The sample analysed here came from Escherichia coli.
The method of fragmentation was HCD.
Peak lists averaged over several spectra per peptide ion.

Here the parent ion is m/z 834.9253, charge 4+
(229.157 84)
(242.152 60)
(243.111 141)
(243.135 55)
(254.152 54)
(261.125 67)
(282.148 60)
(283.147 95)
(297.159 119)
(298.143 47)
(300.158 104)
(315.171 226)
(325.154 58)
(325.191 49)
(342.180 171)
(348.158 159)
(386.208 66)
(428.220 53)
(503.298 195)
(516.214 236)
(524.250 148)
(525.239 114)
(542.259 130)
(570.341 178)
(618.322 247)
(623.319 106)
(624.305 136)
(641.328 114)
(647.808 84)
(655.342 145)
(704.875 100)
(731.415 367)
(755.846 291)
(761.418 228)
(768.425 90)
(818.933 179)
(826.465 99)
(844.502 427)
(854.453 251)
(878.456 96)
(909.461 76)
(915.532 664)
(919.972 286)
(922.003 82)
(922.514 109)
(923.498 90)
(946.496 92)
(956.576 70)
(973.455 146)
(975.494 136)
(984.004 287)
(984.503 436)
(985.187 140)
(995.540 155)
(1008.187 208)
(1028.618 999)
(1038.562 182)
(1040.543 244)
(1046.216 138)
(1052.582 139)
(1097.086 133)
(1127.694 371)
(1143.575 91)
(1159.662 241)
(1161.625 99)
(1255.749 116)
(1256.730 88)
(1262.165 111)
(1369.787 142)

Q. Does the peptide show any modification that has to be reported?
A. Negative.

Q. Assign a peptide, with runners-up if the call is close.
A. NSLANWQSDKLLQMADLVYTGRFDLNPAR [near certain, 99%]

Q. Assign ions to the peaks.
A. {"int NPA": 283.147, "b3-H2O+": 297.159, "b3-NH3+": 298.143, "int ADL": 300.158, "b3+": 315.171, "int LNP": 325.191, "b4+": 386.208, "y5+": 570.341, "y11++": 655.342, "y12++": 704.875, "y13++": 761.418, "y14++": 818.933, "y15++": 854.453, "y16++": 919.972, "y24+++": 946.496, "y17-NH3++": 975.494, "y17++": 984.004, "y25+++": 984.503, "y26+++": 1008.187, "y18++": 1040.543, "y19++": 1097.086, "y22++": 1262.165}

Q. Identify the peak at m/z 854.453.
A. m/z: 854.453 | Ion: y15++ | Description: the last 15 residues (ADLVYTGRFDLNPAR), charge 2+

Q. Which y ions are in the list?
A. y5, y11, y12, y13, y14, y15, y16, y17, y18, y19, y22, y24, y25 and y26.

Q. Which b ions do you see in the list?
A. b3 and b4.

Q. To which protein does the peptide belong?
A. Alpha-2-macroglobulin (yfhM, P76578), residues 218 to 246.